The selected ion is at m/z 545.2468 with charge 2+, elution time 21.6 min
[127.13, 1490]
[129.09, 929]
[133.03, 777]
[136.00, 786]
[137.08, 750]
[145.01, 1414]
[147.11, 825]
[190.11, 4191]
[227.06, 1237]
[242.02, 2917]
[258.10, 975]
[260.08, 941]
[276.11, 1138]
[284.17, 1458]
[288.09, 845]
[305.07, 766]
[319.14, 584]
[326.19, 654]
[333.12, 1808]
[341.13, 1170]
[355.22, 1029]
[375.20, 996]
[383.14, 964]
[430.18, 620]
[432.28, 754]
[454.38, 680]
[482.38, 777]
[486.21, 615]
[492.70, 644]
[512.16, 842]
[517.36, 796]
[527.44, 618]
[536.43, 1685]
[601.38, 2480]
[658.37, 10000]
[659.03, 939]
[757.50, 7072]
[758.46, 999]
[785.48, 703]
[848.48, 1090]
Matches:
  [+57.0215]-DC[+57.0215]VGPEVEK (85%)
Modified residues: carbamidomethylation on the N-terminus and carbamidomethylation on C2; Calculated monoisotopic mass: 1088.4808 Da; Error: -1.6 ppm; Matched intensity: 54%; Bonds covered: 6 of 8; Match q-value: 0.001; Protein: Phosphoglycerate kinase 1 (PGK1, P00558); Residues: 98-106; Taxon: Homo sapiens
Marked peaks: 658.37 = y(6) | 757.50 = y(7) | 601.38 = y(5) | 333.12 = b(2) | 536.43 = precursor-H2O²⁺ | 145.01 = a(1) | 276.11 = y(2) | 758.46 = y(7) M+1 | 375.20 = y(3) | 258.10 = y(2)-H2O | 129.09 = y(1)-H2O | 147.11 = y(1) | 305.07 = a(2) | 432.28 = b(3) | 486.21 = y(4)-H2O

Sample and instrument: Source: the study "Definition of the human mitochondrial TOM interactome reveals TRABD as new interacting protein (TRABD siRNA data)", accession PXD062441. Sample species: Homo sapiens. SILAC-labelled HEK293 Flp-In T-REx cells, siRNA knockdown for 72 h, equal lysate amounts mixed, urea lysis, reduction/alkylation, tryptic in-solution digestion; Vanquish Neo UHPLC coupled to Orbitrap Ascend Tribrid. Conditions of this sample: strain: HEK293 Flp-In T-REx; material: whole cell lysate; medium: SILAC DMEM high glucose with 10% dialyzed FBS; time: 72 h after siRNA transfection; silac mix: TRABD siRNA versus non-targeting siRNA. The proteins had been digested by trypsin. Acquisition: HCD on Orbitrap Ascend. Expect fragment mass errors of up to 0.5 m/z.